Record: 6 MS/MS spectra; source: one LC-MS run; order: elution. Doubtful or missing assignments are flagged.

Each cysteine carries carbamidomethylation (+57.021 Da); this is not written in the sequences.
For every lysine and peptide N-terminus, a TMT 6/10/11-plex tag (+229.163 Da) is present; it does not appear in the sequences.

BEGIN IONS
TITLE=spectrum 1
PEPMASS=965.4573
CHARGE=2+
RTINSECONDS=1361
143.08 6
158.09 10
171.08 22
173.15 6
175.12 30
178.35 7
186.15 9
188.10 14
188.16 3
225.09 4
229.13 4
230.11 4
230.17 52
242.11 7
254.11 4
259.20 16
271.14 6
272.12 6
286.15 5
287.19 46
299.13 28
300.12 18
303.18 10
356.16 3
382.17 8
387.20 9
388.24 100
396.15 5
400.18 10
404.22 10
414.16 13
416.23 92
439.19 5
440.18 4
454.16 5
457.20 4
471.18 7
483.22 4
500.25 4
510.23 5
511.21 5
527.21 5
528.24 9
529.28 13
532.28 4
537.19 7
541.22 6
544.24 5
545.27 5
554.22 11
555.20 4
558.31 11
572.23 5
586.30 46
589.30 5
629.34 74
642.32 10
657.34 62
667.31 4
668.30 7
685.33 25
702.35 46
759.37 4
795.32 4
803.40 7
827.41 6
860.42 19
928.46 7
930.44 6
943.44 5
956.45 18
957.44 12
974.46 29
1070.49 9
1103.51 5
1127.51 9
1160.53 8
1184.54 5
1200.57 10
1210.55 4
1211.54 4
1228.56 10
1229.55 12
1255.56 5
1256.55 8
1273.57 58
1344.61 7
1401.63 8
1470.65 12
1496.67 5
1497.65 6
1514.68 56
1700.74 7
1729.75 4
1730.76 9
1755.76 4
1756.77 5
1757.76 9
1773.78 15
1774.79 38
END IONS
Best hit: GEP(+15.99)GAP(+15.99)GENGTP(+15.99)GQTGAR (0.90)
Fragment assignments: {"y1+ +R": 175.12, "y3+ +GA": 303.18, "y4+ +T": 404.22, "y5+ +Q": 532.28, "y6+ +G": 589.30, "y7+ +P(+15.99)": 702.35, "y8+ +T": 803.40, "y9+ +G": 860.42, "y10+ +N": 974.46, "y11+ +E": 1103.51, "y12+ +G": 1160.53, "y13+ +P(+15.99)": 1273.57, "y14+ +A": 1344.61, "y15+ +G": 1401.63, "y16+ +P(+15.99)": 1514.68, "b1+ +G": 287.19, "b2+ +E": 416.23, "b3+ +P(+15.99)": 529.28, "b4+ +G": 586.30, "b5+ +A": 657.34, "b7+ +P(+15.99)G": 827.41, "b8+ +E": 956.45, "b9+ +N": 1070.49, "b10+ +G": 1127.51, "b11+ +T": 1228.56, "y1-NH3+": 158.09, "y2-NH3+": 229.13, "y3-NH3+": 286.15, "y4-NH3+": 387.20, "y7-NH3+": 685.33, "y10-NH3+": 957.44, "y13-H2O+": 1255.56, "y13-NH3+": 1256.55, "y16-H2O+": 1496.67, "y16-NH3+": 1497.65, "b11-H2O+": 1210.55, "b11-NH3+": 1211.54, "a1+": 259.20, "a2+": 388.24, "a4+": 558.31, "a5+": 629.34, "a8+": 928.46, "a11+": 1200.57, "int(P(+15.99)G-CO)": 143.08, "int(P(+15.99)G)": 171.08, "int(QT)": 230.11, "int(P(+15.99)GA)": 242.11, "int(GTP(+15.99)-H2O)": 254.11, "int(GTP(+15.99))": 272.12, "int(P(+15.99)GQ)": 299.13, "int(EP(+15.99)G)": 300.12, "int(TP(+15.99)GQ)": 400.18, "int(P(+15.99)GEN)": 414.16, "int(P(+15.99)GQTG)": 457.20, "int(P(+15.99)GENG)": 471.18, "int(P(+15.99)GQTGA)": 528.24, "int(P(+15.99)GAP(+15.99)GE)": 541.22, "int(P(+15.99)GENGT)": 572.23, "cleaved tag": 230.17}

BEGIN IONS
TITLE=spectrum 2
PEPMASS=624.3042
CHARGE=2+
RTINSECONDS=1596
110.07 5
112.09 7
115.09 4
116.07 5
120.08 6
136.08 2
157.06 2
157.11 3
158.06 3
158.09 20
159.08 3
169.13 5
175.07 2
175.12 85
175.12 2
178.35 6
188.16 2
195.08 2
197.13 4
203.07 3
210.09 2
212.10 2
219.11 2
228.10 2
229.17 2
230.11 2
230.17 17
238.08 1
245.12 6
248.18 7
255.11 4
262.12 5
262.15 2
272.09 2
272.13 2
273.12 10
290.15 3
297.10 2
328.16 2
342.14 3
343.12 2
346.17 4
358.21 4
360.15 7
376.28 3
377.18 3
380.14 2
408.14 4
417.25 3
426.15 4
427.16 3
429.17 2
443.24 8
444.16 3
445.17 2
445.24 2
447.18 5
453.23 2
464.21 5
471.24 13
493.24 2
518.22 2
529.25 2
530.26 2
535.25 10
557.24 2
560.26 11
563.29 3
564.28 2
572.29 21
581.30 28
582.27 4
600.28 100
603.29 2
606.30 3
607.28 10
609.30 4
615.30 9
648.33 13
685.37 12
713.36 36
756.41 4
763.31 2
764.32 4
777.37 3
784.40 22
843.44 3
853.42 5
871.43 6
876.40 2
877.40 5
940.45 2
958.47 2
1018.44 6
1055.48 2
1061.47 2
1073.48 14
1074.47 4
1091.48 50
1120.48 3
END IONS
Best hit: D(-18.01)GSEIASSDR (0.75); or DGS(-18.01)EIASSDR (0.15)
The fragments leave the site open.
Fragment assignments for the leading candidate: {"y1+ +R": 175.12, "y2+ +D": 290.15, "y3+ +S": 377.18, "y4+ +S": 464.21, "y5+ +A": 535.25, "y6+ +I": 648.33, "y7+ +E": 777.37, "b3+ +D(-18.01)GS": 471.24, "b4+ +E": 600.28, "b5+ +I": 713.36, "b6+ +A": 784.40, "b7+ +S": 871.43, "b8+ +S": 958.47, "y1-H2O+": 157.11, "y1-NH3+": 158.09, "y2-H2O+": 272.13, "y2-NH3+": 273.12, "y3-NH3+": 360.15, "y4-NH3+": 447.18, "y5-NH3+": 518.22, "b3-H2O+": 453.23, "b4-H2O+": 582.27, "b7-H2O+": 853.42, "b8-H2O+": 940.45, "b9-H2O+": 1055.48, "a3+": 443.24, "a4+": 572.29, "a5+": 685.37, "a6+": 756.41, "a7+": 843.44, "parent-H2O++": 615.30, "int(SS-H2O)": 157.06, "int(AS)": 159.08, "int(SS)": 175.07, "int(SD)": 203.07, "imm R-NH3": 112.09, "cleaved tag": 230.17}

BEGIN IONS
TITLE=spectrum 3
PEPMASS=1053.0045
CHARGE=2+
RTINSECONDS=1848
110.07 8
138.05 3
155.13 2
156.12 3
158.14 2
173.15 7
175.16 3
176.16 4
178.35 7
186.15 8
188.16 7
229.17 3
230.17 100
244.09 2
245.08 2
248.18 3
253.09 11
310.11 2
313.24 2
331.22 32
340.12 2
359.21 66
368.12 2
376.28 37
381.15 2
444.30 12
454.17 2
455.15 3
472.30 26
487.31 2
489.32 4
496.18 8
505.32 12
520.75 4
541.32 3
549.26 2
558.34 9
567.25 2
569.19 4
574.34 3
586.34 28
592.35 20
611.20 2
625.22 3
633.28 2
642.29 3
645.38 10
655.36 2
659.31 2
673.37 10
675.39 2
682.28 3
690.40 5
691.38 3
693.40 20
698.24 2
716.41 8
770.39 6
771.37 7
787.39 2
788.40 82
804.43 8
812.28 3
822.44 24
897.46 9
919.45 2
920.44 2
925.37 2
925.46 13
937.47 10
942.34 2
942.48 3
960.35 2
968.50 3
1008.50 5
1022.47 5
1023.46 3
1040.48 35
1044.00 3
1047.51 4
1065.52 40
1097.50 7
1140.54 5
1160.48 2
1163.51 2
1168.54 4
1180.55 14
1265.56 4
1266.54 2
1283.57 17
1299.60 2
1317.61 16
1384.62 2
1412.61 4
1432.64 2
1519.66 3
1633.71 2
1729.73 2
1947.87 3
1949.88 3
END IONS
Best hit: ELNSN(+0.98)HDGADETSEK (0.99)
Fragment assignments: {"y1+ +K": 376.28, "y2+ +E": 505.32, "y3+ +S": 592.35, "y4+ +T": 693.40, "y5+ +E": 822.44, "y6+ +D": 937.47, "y7+ +A": 1008.50, "y8+ +G": 1065.52, "y9+ +D": 1180.55, "y10+ +H": 1317.61, "y10++": 659.31, "y11+ +N(+0.98)": 1432.64, "y12+ +S": 1519.66, "y13+ +N": 1633.71, "b1+ +E": 359.21, "b2+ +L": 472.30, "b3+ +N": 586.34, "b4+ +S": 673.37, "b5+ +N(+0.98)": 788.40, "b6+ +H": 925.46, "b7+ +D": 1040.48, "b7++": 520.75, "b8+ +G": 1097.50, "b8++": 549.26, "b9+ +A": 1168.54, "b10+ +D": 1283.57, "b10++": 642.29, "b11+ +E": 1412.61, "b14+ +TSE": 1729.73, "y2-H2O+": 487.31, "y3-H2O+": 574.34, "y4-H2O+": 675.39, "y5-H2O+": 804.43, "y6-H2O+": 919.45, "y6-NH3+": 920.44, "y8-H2O+": 1047.51, "y10-H2O+": 1299.60, "b4-H2O+": 655.36, "b5-H2O+": 770.39, "b5-NH3+": 771.37, "b7-H2O+": 1022.47, "b7-NH3+": 1023.46, "b10-H2O+": 1265.56, "b10-NH3+": 1266.54, "b10-H2O++": 633.28, "a1+": 331.22, "a2+": 444.30, "a3+": 558.34, "a4+": 645.38, "a6+": 897.46, "a9+": 1140.54, "a11+": 1384.62, "parent-H2O++": 1044.00, "int(DGA)": 244.09, "int(DE)": 245.08, "int(N(+0.98)H)": 253.09, "int(HDG)": 310.11, "int(SN(+0.98)H)": 340.12, "int(N(+0.98)HD)": 368.12, "int(HDGA)": 381.15, "int(NSN(+0.98)H)": 454.17, "int(SN(+0.98)HD)": 455.15, "imm H": 110.07, "cleaved tag": 230.17}

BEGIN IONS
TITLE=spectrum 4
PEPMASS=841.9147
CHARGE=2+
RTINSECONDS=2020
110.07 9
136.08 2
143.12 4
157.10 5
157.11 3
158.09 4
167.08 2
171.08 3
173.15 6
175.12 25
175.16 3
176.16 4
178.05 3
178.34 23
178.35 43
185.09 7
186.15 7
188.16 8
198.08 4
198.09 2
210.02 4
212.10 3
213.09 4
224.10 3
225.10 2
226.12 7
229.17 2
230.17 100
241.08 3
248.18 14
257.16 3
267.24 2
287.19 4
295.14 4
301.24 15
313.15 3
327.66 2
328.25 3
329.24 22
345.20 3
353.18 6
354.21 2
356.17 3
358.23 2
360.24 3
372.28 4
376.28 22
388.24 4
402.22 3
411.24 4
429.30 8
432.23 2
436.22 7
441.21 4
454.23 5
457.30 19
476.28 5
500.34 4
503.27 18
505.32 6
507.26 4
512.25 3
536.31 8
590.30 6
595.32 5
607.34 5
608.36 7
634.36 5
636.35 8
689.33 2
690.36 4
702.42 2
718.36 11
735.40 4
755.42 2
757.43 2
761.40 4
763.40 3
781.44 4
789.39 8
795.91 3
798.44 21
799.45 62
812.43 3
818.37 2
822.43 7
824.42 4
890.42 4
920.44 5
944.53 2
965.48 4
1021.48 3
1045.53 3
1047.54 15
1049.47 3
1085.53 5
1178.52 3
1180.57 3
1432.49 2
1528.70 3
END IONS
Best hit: GTDSQAMEEEK (0.90)
Fragment assignments: {"y1+ +K": 376.28, "y2+ +E": 505.32, "y3+ +E": 634.36, "y4+ +E": 763.40, "y6+ +AM": 965.48, "y8+ +SQ": 1180.57, "b1+ +G": 287.19, "b2+ +T": 388.24, "b3+ +D": 503.27, "b4+ +S": 590.30, "b5+ +Q": 718.36, "b6+ +A": 789.39, "b7+ +M": 920.44, "b8+ +E": 1049.47, "b9+ +E": 1178.52, "a2+": 360.24, "a5+": 690.36, "a6+": 761.40, "a8+": 1021.48, "cleaved tag": 230.17}

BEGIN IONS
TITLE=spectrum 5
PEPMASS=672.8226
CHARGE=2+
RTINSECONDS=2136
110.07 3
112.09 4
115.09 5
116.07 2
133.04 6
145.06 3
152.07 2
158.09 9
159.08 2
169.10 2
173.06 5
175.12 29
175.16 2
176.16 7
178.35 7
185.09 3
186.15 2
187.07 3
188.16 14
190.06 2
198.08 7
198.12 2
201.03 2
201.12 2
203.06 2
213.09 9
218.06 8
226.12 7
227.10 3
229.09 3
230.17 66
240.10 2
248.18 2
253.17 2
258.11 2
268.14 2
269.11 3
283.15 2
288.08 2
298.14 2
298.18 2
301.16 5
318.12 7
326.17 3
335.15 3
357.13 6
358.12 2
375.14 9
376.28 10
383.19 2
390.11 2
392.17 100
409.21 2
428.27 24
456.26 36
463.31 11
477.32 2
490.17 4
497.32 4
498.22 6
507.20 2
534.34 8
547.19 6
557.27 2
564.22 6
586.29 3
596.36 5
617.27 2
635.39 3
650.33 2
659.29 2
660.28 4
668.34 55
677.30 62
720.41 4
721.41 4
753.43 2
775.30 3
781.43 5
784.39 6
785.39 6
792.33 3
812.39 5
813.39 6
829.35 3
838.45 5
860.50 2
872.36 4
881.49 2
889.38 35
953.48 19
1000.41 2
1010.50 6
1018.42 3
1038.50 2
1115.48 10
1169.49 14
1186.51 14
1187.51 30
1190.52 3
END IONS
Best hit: PEPDIGDGCR (0.99)
Fragment assignments: {"y1+ +R": 175.12, "y2+ +C": 335.15, "y3+ +G": 392.17, "y4+ +D": 507.20, "y5+ +G": 564.22, "y6+ +I": 677.30, "y7+ +D": 792.33, "y8+ +P": 889.38, "y9+ +E": 1018.42, "b2+ +PE": 456.26, "b4+ +PD": 668.34, "b5+ +I": 781.43, "b6+ +G": 838.45, "b7+ +D": 953.48, "b8+ +G": 1010.50, "y1-NH3+": 158.09, "y2-NH3+": 318.12, "y3-NH3+": 375.14, "y4-NH3+": 490.17, "y5-NH3+": 547.19, "y6-H2O+": 659.29, "y6-NH3+": 660.28, "y7-NH3+": 775.30, "y8-NH3+": 872.36, "y9-H2O+": 1000.41, "b4-H2O+": 650.33, "a2+": 428.27, "a5+": 753.43, "int(GD-CO)": 145.06, "int(GD)": 173.06, "int(PD-CO)": 185.09, "int(GC-CO)": 190.06, "int(PD)": 213.09, "int(GC)": 218.06, "int(EP)": 227.10, "int(PDI)": 326.17, "int(PDIG)": 383.19, "int(GDGC)": 390.11, "int(PDIGD)": 498.22, "imm R-NH3": 112.09, "imm C(cam)": 133.04, "cleaved tag": 230.17}

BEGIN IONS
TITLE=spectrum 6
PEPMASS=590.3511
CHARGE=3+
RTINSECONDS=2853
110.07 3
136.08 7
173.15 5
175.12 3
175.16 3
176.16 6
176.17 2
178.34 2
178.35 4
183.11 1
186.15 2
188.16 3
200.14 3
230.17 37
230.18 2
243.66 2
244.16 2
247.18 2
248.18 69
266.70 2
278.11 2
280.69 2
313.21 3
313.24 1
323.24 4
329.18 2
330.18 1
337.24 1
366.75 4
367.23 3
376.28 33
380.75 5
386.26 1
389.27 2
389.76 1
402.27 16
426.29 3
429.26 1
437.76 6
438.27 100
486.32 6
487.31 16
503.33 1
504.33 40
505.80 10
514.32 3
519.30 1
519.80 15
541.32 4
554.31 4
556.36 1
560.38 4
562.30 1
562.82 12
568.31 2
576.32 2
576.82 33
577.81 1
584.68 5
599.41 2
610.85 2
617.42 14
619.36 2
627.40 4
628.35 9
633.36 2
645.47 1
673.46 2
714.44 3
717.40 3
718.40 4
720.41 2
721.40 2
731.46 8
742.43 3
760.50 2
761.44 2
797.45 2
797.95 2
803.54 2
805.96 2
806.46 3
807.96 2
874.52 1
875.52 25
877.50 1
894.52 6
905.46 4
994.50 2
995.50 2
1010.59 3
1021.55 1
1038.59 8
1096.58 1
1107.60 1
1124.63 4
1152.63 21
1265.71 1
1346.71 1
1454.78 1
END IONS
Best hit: no confident match

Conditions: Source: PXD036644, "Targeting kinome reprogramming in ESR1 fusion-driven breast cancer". The study's record names Homo sapiens and Mus musculus. Proteins were digested with trypsin. Tandem mass spectra were obtained on LTQ Orbitrap by means of HCD fragmentation.